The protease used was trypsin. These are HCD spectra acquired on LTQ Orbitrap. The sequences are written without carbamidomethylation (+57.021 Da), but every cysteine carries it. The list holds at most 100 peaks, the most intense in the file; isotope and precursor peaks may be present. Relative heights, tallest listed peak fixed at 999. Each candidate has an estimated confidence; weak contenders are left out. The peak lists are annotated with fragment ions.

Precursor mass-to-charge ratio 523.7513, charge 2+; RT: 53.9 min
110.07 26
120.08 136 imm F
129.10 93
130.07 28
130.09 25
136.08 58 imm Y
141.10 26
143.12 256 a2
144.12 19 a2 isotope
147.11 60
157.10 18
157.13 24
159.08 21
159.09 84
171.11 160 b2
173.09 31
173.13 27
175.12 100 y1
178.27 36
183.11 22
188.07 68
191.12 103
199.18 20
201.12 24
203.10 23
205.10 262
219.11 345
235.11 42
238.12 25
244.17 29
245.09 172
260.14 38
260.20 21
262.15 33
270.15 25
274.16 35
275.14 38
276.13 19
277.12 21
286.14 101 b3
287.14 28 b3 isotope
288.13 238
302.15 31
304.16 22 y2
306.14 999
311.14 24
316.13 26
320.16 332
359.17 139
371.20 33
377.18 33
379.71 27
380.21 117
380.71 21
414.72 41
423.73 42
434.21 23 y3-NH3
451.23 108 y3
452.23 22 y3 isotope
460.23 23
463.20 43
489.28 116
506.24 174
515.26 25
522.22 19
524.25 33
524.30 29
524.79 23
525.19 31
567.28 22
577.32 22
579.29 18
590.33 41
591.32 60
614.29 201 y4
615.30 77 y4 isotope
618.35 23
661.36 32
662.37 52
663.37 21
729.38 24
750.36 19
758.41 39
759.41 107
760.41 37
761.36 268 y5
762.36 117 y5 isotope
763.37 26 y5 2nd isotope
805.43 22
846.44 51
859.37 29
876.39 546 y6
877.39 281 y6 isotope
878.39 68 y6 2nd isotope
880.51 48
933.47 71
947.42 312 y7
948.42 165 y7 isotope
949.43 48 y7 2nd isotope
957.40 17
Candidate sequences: {"VADFYFER": "very high"}
Modifications: none
Monoisotopic mass: 1045.4869 Da
Backbone bonds with an ion: 7 of 7
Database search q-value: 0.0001
Observed mass: 1045.488 Da
Residues the ladder does not order: none